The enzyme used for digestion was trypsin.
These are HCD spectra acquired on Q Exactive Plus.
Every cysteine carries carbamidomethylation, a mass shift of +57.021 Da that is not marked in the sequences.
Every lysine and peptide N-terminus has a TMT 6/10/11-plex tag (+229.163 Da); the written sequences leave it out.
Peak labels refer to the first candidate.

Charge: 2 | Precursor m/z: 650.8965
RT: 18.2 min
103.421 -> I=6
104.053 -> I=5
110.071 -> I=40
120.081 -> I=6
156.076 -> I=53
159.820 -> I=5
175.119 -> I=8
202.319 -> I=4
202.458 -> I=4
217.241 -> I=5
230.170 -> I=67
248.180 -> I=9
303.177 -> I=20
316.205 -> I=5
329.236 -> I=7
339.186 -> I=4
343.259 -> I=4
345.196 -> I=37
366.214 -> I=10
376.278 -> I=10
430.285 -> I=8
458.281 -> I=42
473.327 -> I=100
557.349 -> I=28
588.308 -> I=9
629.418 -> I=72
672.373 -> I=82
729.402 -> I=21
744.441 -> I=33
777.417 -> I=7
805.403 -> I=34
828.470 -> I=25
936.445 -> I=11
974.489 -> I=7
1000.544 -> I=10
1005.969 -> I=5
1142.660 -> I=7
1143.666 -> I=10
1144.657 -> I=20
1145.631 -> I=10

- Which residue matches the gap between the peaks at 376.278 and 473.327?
  The spacing comes out at 97.049. That corresponds to proline (P), residue mass 97.053.

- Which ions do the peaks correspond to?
  473.327 (y2) | 672.373 (b4) | 629.418 (y4) | 230.170 (tag ion) | 458.281 (b2) | 345.196 (b1) | 744.441 (y5) | 557.349 (b3) | 828.470 (b6) | 729.402 (b5) | 376.278 (y1) | 430.285 (a2)

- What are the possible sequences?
  DLVN(+0.98)GVPK
How sure: 0.99

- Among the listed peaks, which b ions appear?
  b1, b2, b3, b4, b5 and b6.

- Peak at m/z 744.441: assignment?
  m/z 744.441 = y5; the last 5 residues (NGVPK), charge 1+.